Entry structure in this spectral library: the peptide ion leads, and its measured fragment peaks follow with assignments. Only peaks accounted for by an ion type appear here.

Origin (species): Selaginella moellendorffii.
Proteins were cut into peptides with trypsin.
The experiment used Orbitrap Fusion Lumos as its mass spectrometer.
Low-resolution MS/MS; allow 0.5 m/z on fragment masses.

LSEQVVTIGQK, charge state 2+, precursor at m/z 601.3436
445.4	111	y(4)+
458.4	91	b(4)+
539.5	84	b(5)-H2O+
546.5	184	y(5)+
557.5	146	b(5)+
592.3	999	parent-H2O++
645.5	342	y(6)+
646.6	116	y(6)+ 13C
744.7	137	y(7)+
870.8	123	b(8)+
871.8	69	b(8)+ 13C
872.8	113	y(8)+
Match probability: 0.99

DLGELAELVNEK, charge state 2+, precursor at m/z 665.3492
373.3	59	y(3)-NH3+
390.3	674	y(3)+
391.2	102	y(3)+ 13C
415.3	252	b(4)+
489.4	323	y(4)+
490.4	74	y(4)+ 13C
500.4	100	a(5)+
510.4	69	b(5)-H2O+
528.4	403	b(5)+
529.4	74	b(5)+ 13C
551.6	121	y(10)++
571.4	56	a(6)+
599.4	371	b(6)+
600.5	82	b(6)+ 13C
602.5	301	y(5)+
603.5	89	y(5)+ 13C
656.3	574	parent-H2O++
728.5	221	b(7)+
729.5	52	b(7)+ 13C
731.6	552	y(6)+
732.5	164	y(6)+ 13C
802.6	999	y(7)+
803.6	314	y(7)+ 13C
841.7	399	b(8)+
842.6	118	b(8)+ 13C
915.7	752	y(8)+
916.7	272	y(8)+ 13C
922.7	96	b(9)-H2O+
940.7	995	b(9)+
941.7	400	b(9)+ 13C
1044.8	79	y(9)+
1054.7	77	b(10)+
1101.8	467	y(10)+
1102.8	182	y(10)+ 13C
1183.8	94	b(11)+
Match probability: 0.99

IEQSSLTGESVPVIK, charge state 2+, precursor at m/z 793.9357
456.5	727	y(4)+
457.6	235	y(4)+ 13C
630.6	225	a(6)+
640.4	390	b(6)-H2O+
642.6	218	y(6)+
658.4	217	b(6)+
673.1	706	y(13)++
741.6	242	b(7)-H2O+
759.8	935	b(7)+
760.7	313	b(7)+ 13C
785.4	653	parent-H2O++
828.7	783	y(8)+
829.7	380	y(8)+ 13C
929.7	999	y(9)+
930.7	292	y(9)+ 13C
945.7	274	b(9)+
1042.8	381	y(10)+
1129.9	217	y(11)+
1131.9	615	b(11)+
1132.8	215	b(11)+ 13C
Match probability: 0.99